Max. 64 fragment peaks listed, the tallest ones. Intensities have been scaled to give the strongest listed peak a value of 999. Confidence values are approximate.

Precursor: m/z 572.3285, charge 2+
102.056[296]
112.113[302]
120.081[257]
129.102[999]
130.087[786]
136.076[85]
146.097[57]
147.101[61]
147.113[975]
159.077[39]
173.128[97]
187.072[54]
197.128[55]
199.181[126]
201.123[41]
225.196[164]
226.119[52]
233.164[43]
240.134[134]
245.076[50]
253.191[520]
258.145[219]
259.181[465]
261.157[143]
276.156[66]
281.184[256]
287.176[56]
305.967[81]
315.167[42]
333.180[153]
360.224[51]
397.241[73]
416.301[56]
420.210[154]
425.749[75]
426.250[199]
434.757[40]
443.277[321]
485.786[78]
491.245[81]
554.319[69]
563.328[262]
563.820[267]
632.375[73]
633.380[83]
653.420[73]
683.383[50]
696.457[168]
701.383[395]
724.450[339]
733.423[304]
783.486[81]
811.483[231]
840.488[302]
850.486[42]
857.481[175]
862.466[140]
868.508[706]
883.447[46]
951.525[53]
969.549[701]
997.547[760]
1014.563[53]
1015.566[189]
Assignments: 102.056 immonium E; 120.081 immonium F; 129.102 y1-H2O+; 130.087 y1-NH3+; 146.097 a1+; 147.113 y1+; 159.077 internal AS; 187.072 internal GE; 258.145 y2-H2O+; 259.181 a2+; 276.156 y2+; 287.176 b2+; 315.167 y3-H2O+; 333.180 y3+; 397.241 b7-H2O++; 420.210 y4+; 425.749 b8-H2O++; 426.250 b3-NH3+; 434.757 b8++; 443.277 b3+; 485.786 y9++; 491.245 y5+; 563.328 precursor-H2O++; 563.820 precursor-NH3++; 653.420 b5+; 683.383 y7-H2O+; 696.457 a6+; 701.383 y7+; 724.450 b6+; 783.486 a7+; 811.483 b7+; 850.486 b8-H2O+; 857.481 y8+; 868.508 b8+; 969.549 a9+; 997.547 b9+
First choice: (+26)-FLRPLASGEK, very likely, 90%
Modifications: an acetaldehyde adduct on the N-terminus
Explained intensity: 73%
Bond coverage: 8 of 9
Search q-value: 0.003
Observed mass: 1142.642 Da
Stretches of unproven order: P4-L5

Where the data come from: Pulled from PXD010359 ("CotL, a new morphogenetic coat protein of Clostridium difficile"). The origin of the sample is Clostridioides difficile 630. Sample details: strain: 630; material: spores; extract: total spore proteins, urea 8 M. Protein cleavage by trypsin. These are HCD spectra acquired on Q Exactive HF.